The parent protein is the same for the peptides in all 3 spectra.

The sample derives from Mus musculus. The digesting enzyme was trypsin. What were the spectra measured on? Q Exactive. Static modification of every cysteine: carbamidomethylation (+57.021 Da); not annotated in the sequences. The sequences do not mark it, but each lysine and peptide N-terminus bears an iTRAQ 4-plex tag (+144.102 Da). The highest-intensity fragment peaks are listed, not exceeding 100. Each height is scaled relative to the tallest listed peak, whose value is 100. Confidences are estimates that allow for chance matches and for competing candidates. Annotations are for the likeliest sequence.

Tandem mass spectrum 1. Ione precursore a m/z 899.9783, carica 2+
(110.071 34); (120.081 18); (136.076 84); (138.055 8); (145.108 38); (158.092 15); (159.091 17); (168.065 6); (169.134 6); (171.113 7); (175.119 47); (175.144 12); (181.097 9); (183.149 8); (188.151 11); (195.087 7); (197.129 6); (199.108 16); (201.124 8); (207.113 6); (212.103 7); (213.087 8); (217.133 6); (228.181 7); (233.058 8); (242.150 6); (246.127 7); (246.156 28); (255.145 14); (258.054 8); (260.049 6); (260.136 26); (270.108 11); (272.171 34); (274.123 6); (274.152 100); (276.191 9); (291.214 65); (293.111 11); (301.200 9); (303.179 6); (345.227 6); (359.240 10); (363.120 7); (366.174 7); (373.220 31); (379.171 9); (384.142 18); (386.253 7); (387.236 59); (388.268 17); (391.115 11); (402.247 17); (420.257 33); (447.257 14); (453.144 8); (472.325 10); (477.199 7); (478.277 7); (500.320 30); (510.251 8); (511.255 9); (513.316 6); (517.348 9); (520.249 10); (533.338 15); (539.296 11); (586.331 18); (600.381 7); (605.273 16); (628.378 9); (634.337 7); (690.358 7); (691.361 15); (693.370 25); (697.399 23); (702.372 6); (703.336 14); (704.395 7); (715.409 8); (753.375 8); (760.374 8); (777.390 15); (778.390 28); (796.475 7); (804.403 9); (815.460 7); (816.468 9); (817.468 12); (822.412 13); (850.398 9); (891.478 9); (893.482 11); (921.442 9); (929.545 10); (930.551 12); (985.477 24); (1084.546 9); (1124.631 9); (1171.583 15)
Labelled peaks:
- y1 +K, 291.21
- y2 +E, 420.26
- y3 +I, 533.34
- y4 +C, 693.37
- y5 +E, 822.41
- y6 +Y, 985.48
- y7 +V, 1084.55
- y8 +S, 1171.58
- b1 +E, 274.15
- b2 +I, 387.24
- b3 +L, 500.32
- b4 +Q, 628.38
- b5 +S, 715.41
- y2-H2O, 402.25
- y5-H2O, 804.40
- b5-H2O, 697.40
- b6-H2O, 796.48
- a1, 246.16
- a2, 359.24
- a3, 472.33
- a4, 600.38
- int YEC, 453.14
- immonium Y, 136.08
- intact tag, 145.11
Leading candidate: EILQSVYECIEK
Estimated confidence: 99%
Also possible: none

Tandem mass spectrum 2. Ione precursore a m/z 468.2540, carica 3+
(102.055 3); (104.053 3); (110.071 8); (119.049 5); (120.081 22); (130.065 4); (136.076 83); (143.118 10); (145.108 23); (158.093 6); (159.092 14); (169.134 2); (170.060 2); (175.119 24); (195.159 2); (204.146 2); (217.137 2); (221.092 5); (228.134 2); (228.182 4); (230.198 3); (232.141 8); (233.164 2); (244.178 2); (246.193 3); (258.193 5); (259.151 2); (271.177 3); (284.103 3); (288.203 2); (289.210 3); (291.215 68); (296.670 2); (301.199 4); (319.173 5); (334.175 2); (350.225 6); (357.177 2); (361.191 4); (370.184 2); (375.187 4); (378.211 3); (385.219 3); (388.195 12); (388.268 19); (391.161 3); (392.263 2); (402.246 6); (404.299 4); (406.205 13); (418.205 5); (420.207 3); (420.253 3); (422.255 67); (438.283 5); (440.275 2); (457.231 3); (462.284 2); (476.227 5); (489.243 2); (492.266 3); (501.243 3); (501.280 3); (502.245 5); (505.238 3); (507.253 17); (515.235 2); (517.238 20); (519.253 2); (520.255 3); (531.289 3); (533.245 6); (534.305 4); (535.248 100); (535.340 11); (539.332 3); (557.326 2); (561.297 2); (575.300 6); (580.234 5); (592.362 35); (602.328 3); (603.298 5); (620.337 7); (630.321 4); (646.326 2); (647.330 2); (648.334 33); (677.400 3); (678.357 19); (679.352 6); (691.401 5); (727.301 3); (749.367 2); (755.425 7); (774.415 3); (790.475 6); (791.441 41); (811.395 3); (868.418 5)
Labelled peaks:
- y1 +K, 291.22
- y2 +M, 422.26
- y3 +L, 535.34
- y4 +G, 592.36
- y5 +Y, 755.43
- b1 +S, 232.14
- b2 +S, 319.17
- b3 +S, 406.21
- b4 +E, 535.25
- b5 +I, 648.33
- b6 +Y, 811.40
- b7 +G, 868.42
- b3-H2O, 388.20
- b4-H2O, 517.24
- b5-H2O, 630.32
- a1, 204.15
- a4, 507.25
- a5, 620.34
- int YG, 221.09
- int IYG, 334.18
- immonium E, 102.06
- immonium M, 104.05
- immonium Y, 136.08
- intact tag, 145.11
Leading candidate: SSSEIYGLMK
Estimated confidence: 99%
Also possible: none

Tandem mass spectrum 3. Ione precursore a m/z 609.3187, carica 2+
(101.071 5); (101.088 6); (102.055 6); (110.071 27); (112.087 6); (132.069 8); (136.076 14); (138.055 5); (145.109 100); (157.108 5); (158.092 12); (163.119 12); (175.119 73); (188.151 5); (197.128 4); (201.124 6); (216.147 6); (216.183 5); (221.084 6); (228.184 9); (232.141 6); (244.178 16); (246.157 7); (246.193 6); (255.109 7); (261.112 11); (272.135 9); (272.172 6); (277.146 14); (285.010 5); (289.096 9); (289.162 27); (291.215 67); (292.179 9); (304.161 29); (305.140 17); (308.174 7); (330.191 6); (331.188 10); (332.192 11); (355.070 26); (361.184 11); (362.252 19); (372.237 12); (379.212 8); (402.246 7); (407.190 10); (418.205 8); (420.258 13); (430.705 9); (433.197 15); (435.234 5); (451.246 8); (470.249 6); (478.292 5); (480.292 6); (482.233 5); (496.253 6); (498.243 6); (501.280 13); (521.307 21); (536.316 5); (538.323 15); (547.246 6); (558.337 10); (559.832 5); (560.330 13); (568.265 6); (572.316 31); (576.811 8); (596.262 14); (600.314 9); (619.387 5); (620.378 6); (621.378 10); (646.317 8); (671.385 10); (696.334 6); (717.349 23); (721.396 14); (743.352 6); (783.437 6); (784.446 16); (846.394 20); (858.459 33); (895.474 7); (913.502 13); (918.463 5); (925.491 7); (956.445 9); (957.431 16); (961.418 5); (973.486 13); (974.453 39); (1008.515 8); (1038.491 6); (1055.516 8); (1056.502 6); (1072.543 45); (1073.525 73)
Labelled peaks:
- y1 +R, 175.12
- y2 +N, 289.16
- y3 +E, 418.21
- y4 +E, 547.25
- y5 +V, 646.32
- y6 +A, 717.35
- y7 +E, 846.39
- y8 +Q, 974.45
- b1 +V, 244.18
- b2 +Q, 372.24
- b3 +E, 501.28
- b4 +A, 572.32
- b5 +V, 671.39
- y1-H2O, 157.11
- y1-NH3, 158.09
- y2-NH3, 272.14
- y8-H2O, 956.45
- y8-NH3, 957.43
- a1, 216.18
- p-H2O 2+, 600.31
- immonium Q, 101.07
- immonium E, 102.06
- immonium R-NH3, 112.09
- intact tag, 145.11
Leading candidate: VQEAVEENR
Estimated confidence: 90%
Also possible: none

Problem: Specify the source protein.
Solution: Glycerol kinase (Gk, Q64516).

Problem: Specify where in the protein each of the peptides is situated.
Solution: EILQSVYECIEK (59-70), VQEAVEENR (164-172), SSSEIYGLMK (235-244).

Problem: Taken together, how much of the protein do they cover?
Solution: 31 of 559 amino acid residues (6%).